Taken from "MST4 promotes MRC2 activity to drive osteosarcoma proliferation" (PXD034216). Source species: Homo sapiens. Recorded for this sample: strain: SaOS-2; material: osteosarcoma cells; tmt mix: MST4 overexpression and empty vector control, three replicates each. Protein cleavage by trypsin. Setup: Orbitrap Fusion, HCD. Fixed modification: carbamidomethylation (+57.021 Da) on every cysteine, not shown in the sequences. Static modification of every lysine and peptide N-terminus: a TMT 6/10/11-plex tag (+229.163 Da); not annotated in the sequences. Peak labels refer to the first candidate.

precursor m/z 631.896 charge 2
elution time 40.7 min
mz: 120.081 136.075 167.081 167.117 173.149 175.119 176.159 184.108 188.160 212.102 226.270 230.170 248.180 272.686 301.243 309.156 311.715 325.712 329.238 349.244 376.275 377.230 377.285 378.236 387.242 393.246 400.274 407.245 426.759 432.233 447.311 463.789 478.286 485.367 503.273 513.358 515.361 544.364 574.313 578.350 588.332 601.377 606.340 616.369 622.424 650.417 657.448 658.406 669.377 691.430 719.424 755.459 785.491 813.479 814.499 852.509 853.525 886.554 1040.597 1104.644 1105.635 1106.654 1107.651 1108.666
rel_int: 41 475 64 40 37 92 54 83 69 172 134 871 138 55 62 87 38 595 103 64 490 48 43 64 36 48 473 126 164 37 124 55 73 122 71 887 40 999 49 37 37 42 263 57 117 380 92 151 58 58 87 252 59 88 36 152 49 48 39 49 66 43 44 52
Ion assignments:
  120.081 imm. F
  230.170 whole tag
  349.244 a1
  376.275 y1
  447.311 y2
  478.286 b2
  544.364 y3
  578.350 a3
  588.332 b3-H2O
  606.340 b3
  657.448 y4
  691.430 a4
  719.424 b4
  886.554 y6
Hits:
* FTQIPAK (prob. 0.99)
Modifications: only the fixed ones; Chemical formula: C54[13C]8H101N11[15N]2O14; Monoisotopic mass: 1261.7800 Da; Share of listed intensity explained: 34%; Cleavages seen: 6 of 6; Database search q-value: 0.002; From protein: Calmodulin-regulated spectrin-associated protein 3 (CAMSAP3, Q9P1Y5); Residues: 1211-1217; Protein's organism: Homo sapiens